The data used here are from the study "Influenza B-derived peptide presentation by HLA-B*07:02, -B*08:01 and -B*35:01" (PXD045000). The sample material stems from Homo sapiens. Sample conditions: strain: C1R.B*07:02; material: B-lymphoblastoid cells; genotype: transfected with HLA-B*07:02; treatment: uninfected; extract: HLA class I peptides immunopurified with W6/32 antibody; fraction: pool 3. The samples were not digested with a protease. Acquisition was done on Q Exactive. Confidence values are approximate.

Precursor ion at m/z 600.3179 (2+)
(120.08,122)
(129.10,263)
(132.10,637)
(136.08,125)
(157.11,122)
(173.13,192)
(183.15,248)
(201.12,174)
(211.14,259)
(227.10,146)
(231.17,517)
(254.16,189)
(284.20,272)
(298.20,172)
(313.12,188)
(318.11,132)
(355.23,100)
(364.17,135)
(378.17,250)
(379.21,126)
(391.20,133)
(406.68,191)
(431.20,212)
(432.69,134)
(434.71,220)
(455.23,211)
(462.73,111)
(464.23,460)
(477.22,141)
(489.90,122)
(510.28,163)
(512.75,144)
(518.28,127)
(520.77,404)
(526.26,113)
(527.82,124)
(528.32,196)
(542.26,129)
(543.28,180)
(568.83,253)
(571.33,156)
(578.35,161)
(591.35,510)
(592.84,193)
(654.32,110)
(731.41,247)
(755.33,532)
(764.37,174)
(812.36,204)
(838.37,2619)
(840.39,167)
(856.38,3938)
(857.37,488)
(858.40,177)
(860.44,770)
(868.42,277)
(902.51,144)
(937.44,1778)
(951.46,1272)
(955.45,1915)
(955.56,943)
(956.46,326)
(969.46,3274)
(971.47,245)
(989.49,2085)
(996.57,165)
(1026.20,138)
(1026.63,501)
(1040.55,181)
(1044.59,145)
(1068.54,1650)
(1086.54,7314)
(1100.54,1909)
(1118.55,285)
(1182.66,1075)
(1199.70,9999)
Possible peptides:
#1 IPEERNETVL [99%]
PTMs: none
Formula: C51H86N14O19
Protein match: Exocyst complex component 6 (EXOC6, Q8TAG9)
Protein's organism: Homo sapiens
Residues whose order the peaks leave open: R5-E7
Ions assigned:
y1: 132.10
a2: 183.15
b2: 211.14
y2: 231.17
b7++: 434.71
b9-NH3++: 526.26
y6: 731.41
internal PEERNE: 755.33
y7: 860.44
b7: 868.42
b8-H2O: 951.46
b8: 969.46
y8-H2O: 971.47
y8: 989.49
b9: 1068.54
y9: 1086.54